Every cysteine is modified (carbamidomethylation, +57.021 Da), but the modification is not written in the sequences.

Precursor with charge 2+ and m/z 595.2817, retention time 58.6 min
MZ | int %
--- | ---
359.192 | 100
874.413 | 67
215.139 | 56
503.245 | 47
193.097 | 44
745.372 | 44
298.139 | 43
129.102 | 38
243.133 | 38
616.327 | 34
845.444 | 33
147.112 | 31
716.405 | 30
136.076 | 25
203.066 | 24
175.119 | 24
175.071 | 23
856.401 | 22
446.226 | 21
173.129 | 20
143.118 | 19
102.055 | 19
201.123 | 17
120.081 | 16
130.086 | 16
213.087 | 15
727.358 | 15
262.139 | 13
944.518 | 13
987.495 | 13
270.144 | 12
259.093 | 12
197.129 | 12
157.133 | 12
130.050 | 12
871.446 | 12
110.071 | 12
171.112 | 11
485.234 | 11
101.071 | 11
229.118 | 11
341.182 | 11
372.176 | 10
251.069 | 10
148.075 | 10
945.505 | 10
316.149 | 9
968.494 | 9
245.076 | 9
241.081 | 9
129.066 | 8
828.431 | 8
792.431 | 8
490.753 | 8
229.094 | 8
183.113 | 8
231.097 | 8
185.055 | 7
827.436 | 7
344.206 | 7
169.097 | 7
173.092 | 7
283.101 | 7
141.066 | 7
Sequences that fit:
1) N(deam)SIEELGSPDK, probability 98%
Modified residues: deamidation on N1; Theoretical neutral mass: 1188.5510 Da; Error: -1.8 ppm; Explained intensity: 67%; Organism: Chlorella vulgaris
Peak annotations: y1 147.11; y2 262.14; y3 359.19; y4 446.23; y5 503.25; y6 616.33; y7 745.37; y8 874.41; y9 987.50; b2 203.07; b3 316.15; y1-18 129.10; y1-17 130.09; y3-18 341.18; y5-18 485.23; y7-18 727.36; y8-18 856.40; b2-18 185.06; b3-18 298.14; a2 175.07; int. LG-28 143.12; int. LG 171.11; int. SI-28 173.13; int. SI-18 183.11; int. SI 201.12; int. PD 213.09; int. IE-28 215.14; int. EE-28 231.10; int. EE-18 241.08; int. IE 243.13; int. EE 259.09; int. IEE 372.18; E immonium 102.06

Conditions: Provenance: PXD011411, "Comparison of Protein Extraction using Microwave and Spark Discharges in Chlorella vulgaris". The sample comes from Chlorella vulgaris. Sample details: material: whole cells; treatment: spark discharge; extract: pellet; time: directly processed. enzyme=trypsin. Acquired on Q Exactive with HCD.